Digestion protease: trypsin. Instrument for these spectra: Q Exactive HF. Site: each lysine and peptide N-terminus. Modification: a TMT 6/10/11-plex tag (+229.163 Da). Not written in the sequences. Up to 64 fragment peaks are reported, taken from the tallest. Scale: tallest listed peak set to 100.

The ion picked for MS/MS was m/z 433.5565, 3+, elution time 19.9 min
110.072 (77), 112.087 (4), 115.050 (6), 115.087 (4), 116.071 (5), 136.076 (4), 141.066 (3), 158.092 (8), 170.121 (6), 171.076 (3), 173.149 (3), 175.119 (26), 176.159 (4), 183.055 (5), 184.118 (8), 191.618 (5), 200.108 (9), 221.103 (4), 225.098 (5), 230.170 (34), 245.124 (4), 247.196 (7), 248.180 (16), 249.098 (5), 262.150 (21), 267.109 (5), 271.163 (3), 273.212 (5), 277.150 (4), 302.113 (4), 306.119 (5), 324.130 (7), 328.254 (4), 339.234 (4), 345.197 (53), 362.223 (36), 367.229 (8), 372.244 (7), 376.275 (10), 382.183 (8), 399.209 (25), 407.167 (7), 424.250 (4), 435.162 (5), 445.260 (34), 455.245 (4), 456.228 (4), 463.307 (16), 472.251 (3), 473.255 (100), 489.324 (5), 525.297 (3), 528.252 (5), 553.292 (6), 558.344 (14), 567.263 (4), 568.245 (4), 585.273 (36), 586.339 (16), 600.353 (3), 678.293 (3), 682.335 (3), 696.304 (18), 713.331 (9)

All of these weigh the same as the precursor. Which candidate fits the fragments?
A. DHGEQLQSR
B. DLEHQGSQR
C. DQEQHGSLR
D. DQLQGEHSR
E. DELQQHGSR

DQLQGEHSR, option D. Matched b and y ions: 3 for A, 2 for B, 3 for C, 10 for D and 4 for E.

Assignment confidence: 99%
Peak annotations:
Imm-H	110.07
Imm-R-NH3	112.09
y1-NH3+	158.09
y1+	175.12
y3++	200.11
int HS	225.10
intact tag	230.17
y2-NH3+	245.12
int EH-H2O	249.10
y2+	262.15
int EH	267.11
int GEH-H2O	306.12
int GEH	324.13
b1+	345.20
y3-NH3+	382.18
y3+	399.21
a2+	445.26
b2-H2O+	455.25
b2-NH3+	456.23
b2+	473.26
y4+	528.25
a3+	558.34
y5-H2O+	567.26
y5-NH3+	568.25
y5+	585.27
b3+	586.34
y6-NH3+	696.30
y6+	713.33